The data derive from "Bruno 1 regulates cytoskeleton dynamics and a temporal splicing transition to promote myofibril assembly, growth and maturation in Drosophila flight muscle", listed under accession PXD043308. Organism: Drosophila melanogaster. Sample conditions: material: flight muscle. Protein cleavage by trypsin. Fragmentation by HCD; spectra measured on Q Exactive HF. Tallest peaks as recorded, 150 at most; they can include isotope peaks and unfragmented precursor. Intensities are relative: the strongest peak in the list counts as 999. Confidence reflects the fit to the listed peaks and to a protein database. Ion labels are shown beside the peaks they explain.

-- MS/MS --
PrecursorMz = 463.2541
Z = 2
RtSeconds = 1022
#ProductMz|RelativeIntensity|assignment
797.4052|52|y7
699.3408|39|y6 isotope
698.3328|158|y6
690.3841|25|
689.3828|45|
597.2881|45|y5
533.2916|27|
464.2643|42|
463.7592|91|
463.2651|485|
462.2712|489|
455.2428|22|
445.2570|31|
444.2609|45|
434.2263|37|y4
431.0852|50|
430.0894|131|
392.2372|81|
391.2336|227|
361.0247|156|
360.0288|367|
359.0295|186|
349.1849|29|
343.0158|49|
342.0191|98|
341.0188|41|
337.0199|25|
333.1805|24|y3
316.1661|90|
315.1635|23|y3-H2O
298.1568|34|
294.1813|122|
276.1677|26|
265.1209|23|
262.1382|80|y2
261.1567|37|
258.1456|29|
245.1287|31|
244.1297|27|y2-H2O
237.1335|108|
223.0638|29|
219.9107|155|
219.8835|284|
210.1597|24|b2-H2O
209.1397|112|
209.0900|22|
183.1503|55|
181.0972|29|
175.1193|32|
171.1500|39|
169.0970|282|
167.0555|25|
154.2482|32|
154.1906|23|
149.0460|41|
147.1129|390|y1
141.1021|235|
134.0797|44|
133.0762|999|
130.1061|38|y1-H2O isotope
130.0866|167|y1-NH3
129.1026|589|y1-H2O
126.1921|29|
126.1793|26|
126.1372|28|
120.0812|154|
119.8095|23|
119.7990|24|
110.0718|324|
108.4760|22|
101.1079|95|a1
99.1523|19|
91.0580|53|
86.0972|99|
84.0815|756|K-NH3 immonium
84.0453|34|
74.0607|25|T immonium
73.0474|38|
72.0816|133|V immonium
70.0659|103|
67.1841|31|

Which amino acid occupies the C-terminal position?
It is lysine (K).

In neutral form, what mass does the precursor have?
Evaluating 2 × (m/z − 1.00728) gives 924.494 Da.

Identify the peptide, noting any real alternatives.
  KVTYTADK (99%)

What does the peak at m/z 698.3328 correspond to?
For m/z 698.3328, the assignment is y6: the last 6 residues (TYTADK), charge 1+.

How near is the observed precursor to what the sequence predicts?
Against the calculated m/z of 463.2531, the error is +2.2 ppm.

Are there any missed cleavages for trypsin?
The enzyme failed to cut after K1, giving a count of 1.